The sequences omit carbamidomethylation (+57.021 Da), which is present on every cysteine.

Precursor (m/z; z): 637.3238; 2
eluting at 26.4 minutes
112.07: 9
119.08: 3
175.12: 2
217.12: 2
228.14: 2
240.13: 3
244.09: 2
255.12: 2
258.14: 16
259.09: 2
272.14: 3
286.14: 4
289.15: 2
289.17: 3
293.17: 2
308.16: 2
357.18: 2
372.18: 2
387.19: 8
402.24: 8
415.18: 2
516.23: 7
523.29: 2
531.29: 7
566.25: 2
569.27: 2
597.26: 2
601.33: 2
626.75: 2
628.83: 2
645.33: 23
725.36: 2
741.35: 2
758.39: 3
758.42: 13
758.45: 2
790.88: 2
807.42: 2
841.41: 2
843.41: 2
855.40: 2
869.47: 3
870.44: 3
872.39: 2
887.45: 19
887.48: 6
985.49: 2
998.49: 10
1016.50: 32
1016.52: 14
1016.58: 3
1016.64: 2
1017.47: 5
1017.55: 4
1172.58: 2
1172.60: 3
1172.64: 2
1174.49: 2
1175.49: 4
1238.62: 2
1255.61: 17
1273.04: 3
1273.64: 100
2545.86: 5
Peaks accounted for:
* 175.12 = y1
* 402.24 = y3
* 531.29 = y4
* 645.33 = y5
* 758.42 = y6
* 887.45 = y7
* 1016.50 = y8
* 1172.60 = y9
* 516.23 = b4
* 372.18 = b6²⁺
* 985.49 = b8
* 272.14 = y2-NH3
* 870.44 = y7-NH3
* 998.49 = y8-H2O
* 725.36 = b6-H2O
* 855.40 = b7-NH3
* 1273.64 = parent
Likeliest peptide: TREEINELNR [0.99]
PTMs: none
Chemical formula: C51H88N18O20
Precursor error: -7.2 ppm
Intensity explained: 59%
Observed mass: 1272.633 Da
Residues whose order the peaks leave open: none

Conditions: The peptides result from digestion with trypsin. Data were collected on TripleTOF 5600.